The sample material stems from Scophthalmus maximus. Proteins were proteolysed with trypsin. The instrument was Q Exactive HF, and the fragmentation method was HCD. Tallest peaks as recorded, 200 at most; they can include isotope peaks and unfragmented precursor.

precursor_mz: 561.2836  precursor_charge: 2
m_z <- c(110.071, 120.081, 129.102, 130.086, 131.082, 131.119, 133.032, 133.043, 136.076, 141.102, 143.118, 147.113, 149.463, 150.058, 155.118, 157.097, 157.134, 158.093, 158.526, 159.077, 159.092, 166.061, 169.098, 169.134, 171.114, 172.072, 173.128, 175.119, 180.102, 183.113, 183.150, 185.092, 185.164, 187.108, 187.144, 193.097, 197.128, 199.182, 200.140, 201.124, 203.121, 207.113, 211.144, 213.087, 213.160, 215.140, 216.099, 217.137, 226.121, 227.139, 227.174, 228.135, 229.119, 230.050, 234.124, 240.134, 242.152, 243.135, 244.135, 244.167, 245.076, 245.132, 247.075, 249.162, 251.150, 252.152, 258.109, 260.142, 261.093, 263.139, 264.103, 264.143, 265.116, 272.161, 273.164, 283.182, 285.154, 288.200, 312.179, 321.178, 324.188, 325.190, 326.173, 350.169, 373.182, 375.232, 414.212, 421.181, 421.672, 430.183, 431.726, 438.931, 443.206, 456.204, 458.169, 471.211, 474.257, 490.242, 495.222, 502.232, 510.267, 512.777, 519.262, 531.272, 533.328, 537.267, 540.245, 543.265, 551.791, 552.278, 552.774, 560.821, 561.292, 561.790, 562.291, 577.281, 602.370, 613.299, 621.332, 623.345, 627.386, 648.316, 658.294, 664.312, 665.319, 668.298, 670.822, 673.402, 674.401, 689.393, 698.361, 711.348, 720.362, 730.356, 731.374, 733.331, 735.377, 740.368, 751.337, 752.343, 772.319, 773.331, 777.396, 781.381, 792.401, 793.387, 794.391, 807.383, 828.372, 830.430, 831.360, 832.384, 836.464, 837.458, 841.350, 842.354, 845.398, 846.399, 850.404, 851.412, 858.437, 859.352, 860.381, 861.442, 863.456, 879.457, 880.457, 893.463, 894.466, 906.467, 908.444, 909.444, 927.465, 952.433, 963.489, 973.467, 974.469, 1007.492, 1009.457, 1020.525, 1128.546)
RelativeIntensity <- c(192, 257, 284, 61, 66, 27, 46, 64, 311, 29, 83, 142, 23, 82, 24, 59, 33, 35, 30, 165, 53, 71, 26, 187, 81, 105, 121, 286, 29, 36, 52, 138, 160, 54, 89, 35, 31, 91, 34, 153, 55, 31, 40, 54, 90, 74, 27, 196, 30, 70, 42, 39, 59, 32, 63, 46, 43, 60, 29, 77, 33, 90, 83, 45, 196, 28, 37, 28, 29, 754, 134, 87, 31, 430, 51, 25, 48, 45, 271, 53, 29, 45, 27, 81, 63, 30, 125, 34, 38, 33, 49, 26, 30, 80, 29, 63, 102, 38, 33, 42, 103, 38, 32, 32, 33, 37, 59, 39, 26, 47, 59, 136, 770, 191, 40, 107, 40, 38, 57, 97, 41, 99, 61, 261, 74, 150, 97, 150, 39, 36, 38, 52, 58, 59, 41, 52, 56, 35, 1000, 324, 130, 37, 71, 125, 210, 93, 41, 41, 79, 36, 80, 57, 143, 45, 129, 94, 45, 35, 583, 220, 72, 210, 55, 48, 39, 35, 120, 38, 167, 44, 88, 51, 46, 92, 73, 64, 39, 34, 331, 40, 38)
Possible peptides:
- TGLVSSSWER, 99%
Formula: C48H76N14O17
Monoisotopic mass: 1120.5513 Da
Precursor mass error: +1.2 ppm
Share of listed intensity explained: 23%
Neutral mass: 1120.553 Da
Order not fixed by the main ion series: T1-G2, W8-E9
Peaks accounted for:
- y1, 175.12
- y3, 490.24
- y5, 664.31
- y6, 751.34
- y7, 850.40
- y8, 963.49
- b2, 159.08
- b3, 272.16
- y1-17, 158.09
- y6-18, 733.33
- a2, 131.08
- a3, 244.17
- prec-18^2, 552.28
- prec-17^2, 552.77
- Imm-W, 159.09
- b3 13C, 273.16
- y5 13C, 665.32
- y6 13C, 752.34
- y7 13C, 851.41